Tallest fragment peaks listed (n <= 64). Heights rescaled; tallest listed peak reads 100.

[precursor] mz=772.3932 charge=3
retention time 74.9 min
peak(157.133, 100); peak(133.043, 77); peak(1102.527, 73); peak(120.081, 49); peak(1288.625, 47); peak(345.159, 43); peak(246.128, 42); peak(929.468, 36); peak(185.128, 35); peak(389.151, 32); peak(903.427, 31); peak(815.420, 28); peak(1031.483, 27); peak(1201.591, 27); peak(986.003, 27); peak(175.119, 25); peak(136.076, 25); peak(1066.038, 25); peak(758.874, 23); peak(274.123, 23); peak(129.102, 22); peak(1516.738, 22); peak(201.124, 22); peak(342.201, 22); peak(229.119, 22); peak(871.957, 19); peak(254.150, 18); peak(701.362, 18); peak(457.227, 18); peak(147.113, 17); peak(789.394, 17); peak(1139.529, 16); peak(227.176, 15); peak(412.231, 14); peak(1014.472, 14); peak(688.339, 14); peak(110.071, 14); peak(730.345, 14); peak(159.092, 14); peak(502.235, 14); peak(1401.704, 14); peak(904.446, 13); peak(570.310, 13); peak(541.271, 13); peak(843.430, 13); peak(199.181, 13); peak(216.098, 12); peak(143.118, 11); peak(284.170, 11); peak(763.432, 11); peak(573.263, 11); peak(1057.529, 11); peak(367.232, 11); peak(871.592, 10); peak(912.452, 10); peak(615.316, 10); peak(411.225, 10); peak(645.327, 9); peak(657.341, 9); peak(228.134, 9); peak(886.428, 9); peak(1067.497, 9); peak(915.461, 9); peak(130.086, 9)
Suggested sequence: ALC[+57.0215]LDLLDLSVAQNTFEQHK - high, 99%
Monoisotopic mass: 2314.1627 Da
Mass error: -2.1 ppm
Share of listed intensity explained: 80%
Bonds covered: 18 of 19
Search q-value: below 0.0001
Source protein: Putative utrophin (SMAX5B_019673, A0A2U9CTT6)
Taxon: Scophthalmus maximus
Order taken from the database: A1-L2
Peaks accounted for:
110.071: immonium H
120.081: immonium F
129.102: y1-H2O+
130.086: y1-NH3+
133.043: immonium C(cam)
147.113: y1+
157.133: a2+
185.128: b2+
199.181: internal LL-CO
201.124: internal LS
216.098: internal NT
227.176: internal LL
229.119: internal LD
246.128: internal LC[+57.0215]-CO
274.123: internal LC[+57.0215]
284.170: y2+
342.201: internal LDL
345.159: b3+
389.151: internal C[+57.0215]LD
412.231: y3+
457.227: internal DLLD
502.235: internal LC[+57.0215]LD
541.271: y4+
573.263: b5+
688.339: y5+
701.362: y12++
758.874: y13++
789.394: y6+
815.420: y14++
871.957: y15++
903.427: y7+
929.468: y16++
986.003: y17++
1014.472: y8-NH3+
1031.483: y8+
1057.529: y18-NH3++
1066.038: y18++
1102.527: y9+
1201.591: y10+
1288.625: y11+
1401.704: y12+
1516.738: y13+

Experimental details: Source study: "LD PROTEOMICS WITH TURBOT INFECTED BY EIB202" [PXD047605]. Source organism: Scophthalmus maximus. Experimental condition: material: liver lipid droplets; time: 48 hours post-injection; treatment: PBS injection (control). The proteins underwent trypsin digestion. MS instrument: Q Exactive HF | fragmentation: HCD.